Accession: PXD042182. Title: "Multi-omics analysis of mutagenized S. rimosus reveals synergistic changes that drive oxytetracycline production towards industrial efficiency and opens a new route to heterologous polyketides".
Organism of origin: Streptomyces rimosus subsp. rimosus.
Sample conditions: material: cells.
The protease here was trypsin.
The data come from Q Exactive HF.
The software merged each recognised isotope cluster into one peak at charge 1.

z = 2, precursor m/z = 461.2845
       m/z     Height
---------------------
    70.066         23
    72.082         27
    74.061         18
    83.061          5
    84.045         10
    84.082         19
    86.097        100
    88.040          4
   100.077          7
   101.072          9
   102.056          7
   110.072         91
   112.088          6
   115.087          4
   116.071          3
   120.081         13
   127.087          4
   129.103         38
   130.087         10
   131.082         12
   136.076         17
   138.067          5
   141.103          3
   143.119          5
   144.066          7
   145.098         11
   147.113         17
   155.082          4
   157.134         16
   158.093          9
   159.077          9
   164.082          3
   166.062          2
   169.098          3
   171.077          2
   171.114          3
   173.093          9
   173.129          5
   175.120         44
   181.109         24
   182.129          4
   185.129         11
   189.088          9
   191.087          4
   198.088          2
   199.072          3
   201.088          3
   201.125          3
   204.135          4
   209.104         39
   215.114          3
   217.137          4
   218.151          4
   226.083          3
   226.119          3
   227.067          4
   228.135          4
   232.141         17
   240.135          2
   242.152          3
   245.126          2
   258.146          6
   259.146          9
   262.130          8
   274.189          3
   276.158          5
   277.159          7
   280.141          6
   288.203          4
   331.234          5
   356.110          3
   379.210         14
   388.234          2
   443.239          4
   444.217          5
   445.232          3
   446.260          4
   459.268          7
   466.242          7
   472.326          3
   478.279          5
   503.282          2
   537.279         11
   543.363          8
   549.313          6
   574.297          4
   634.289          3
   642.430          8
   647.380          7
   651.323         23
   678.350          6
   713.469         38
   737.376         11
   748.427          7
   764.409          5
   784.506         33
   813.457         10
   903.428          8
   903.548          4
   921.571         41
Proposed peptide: HAAVAALLR
Estimated confidence: very strong, 99%
Also possible: none close
Modifications: none
Molecular formula: C41H72N14O10
Monoisotopic mass: 920.5556 Da
Mass error: -1.2 ppm
From protein: sulfate adenylyltransferase (cysNC, A0ABY3YWD7)
Taxon: Streptomyces rimosus
Order not fixed by the main ion series: A6-L7
Assignments: 175.12 [y(1) +R], 288.20 [y(2) +L], 472.33 [y(4) +AL], 543.36 [y(5) +A], 642.43 [y(6) +V], 713.47 [y(7) +A], 784.51 [y(8) +A], 209.10 [b(2) +HA], 280.14 [b(3) +A], 379.21 [b(4) +V], 158.09 [y(1)-17], 262.13 [b(3)-18], 181.11 [a(2)], 921.57 [precursor], 143.12 [int. AV-28], 157.13 [int. AL-28], 171.11 [int. AV], 185.13 [int. AL], 242.15 [int. AAV], 72.08 [V immonium], 86.10 [L/I immonium], 110.07 [H immonium], 112.09 [R-17 immonium]